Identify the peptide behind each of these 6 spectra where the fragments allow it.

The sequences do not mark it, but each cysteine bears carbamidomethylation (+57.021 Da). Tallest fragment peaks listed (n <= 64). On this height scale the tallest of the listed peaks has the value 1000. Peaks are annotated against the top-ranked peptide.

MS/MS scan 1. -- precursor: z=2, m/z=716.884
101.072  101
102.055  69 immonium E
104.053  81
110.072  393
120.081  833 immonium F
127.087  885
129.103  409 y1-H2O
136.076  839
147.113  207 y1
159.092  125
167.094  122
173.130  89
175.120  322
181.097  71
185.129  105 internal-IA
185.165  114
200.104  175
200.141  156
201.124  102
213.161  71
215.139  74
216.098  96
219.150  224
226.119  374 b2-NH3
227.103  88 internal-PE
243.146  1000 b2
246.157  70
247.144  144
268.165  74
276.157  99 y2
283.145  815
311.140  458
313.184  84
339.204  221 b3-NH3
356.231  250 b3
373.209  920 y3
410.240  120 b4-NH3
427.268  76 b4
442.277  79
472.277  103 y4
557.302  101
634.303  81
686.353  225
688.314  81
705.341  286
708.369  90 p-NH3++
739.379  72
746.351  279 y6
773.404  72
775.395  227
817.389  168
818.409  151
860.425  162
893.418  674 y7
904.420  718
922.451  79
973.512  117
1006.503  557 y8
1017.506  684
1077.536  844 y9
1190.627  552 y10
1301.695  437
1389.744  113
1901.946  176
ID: AK[Carbamyl]IALFCNVPEK
Match confidence: 90%
Residues whose order the peaks leave open: A1-K2, C7-N8

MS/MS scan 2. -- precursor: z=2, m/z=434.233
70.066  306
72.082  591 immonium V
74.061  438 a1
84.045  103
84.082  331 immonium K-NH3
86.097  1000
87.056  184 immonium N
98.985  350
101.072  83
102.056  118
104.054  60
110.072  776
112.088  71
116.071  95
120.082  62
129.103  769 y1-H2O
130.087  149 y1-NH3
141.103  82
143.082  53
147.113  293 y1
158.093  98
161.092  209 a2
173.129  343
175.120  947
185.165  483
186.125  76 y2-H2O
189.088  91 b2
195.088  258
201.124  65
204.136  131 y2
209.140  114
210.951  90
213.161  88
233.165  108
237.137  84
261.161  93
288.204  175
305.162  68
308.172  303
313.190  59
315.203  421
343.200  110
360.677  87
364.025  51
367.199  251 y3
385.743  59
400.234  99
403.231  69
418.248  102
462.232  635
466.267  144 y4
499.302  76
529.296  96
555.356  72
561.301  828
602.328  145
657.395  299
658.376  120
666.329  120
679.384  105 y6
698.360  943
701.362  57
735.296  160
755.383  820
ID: TSNVVYGK
Match confidence: 85%
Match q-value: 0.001
Peptide ends: one end was not made by the enzyme
Residues whose order the peaks leave open: T1-S2, N3-V4

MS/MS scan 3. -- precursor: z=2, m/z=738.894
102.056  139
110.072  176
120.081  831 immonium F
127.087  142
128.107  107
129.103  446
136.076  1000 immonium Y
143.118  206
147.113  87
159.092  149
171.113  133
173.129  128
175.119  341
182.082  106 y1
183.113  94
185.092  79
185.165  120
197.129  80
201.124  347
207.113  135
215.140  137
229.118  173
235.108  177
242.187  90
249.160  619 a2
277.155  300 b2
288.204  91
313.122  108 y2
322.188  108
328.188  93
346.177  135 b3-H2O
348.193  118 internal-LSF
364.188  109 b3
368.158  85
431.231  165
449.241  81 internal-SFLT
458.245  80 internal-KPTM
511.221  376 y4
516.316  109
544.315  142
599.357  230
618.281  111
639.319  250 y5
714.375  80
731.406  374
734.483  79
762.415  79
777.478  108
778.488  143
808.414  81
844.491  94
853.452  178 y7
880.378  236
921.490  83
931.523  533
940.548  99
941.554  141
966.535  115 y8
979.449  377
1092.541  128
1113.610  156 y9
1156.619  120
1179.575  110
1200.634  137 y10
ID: YLSFLTLKPTMY
Match confidence: 99%
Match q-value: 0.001
Peptide ends: one end was not made by the enzyme
Residues whose order the peaks leave open: Y1-L2, T6-L7, P9-T10

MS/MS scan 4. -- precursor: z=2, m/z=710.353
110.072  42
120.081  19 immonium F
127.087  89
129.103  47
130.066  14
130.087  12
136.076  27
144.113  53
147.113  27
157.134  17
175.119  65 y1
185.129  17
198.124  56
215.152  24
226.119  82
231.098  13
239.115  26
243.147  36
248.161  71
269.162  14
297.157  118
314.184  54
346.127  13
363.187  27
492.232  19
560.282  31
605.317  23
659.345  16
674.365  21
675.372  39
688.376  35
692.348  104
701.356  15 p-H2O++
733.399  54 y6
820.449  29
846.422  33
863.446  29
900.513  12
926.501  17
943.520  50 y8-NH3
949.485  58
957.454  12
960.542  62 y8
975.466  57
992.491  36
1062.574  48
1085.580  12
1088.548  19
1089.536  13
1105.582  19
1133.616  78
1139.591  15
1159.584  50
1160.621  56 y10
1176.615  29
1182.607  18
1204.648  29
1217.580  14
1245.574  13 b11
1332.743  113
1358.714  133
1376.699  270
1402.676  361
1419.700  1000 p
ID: [Carbamyl]-SEAEARPSNFIR
Match confidence: 35%

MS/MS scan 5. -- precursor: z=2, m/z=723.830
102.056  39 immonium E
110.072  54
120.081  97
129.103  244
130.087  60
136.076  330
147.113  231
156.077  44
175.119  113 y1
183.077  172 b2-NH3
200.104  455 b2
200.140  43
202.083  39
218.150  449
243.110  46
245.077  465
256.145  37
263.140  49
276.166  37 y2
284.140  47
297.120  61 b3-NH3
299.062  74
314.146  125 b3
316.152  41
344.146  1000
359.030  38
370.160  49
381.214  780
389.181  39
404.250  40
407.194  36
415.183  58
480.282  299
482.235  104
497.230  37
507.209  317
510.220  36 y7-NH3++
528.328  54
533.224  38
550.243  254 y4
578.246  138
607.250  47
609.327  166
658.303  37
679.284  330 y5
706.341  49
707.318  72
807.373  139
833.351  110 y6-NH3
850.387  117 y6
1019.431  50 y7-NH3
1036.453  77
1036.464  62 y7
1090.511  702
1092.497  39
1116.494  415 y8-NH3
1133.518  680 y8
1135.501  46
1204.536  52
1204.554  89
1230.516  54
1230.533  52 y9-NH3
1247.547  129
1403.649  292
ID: AQNPWK[Carbamyl]ECNTR
Match confidence: 90%
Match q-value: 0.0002
Residues whose order the peaks leave open: A1-Q2, C8-N9

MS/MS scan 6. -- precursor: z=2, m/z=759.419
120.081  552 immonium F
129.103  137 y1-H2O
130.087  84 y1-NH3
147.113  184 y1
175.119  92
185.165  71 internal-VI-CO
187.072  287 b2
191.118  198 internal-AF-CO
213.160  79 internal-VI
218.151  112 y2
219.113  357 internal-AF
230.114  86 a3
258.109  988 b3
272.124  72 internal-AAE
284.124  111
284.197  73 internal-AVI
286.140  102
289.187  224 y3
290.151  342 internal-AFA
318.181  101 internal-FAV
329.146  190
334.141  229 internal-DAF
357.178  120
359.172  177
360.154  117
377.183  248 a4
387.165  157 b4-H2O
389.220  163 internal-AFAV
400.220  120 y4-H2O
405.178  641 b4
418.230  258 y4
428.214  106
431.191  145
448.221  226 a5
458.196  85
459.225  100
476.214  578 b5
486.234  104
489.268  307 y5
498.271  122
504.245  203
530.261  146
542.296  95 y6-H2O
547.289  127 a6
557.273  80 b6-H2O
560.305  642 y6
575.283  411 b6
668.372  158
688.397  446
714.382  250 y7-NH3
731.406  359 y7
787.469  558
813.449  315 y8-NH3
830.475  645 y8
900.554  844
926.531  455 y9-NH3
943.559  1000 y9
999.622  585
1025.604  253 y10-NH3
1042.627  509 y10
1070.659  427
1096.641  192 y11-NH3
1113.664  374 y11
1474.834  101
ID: ADAFAVIVK[Carbamyl]AAEAAK
Match confidence: 90%
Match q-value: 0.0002
Residues whose order the peaks leave open: A1-D2

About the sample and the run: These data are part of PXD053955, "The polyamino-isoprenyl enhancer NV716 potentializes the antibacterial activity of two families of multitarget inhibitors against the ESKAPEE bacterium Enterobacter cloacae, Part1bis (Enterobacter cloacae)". The sample was prepared from Enterobacter cloacae. Enzyme used for proteolysis: trypsin. MS instrument: Q Exactive Plus. Fragment m/z values are singly charged equivalents where a charge could be assigned, and as recorded otherwise.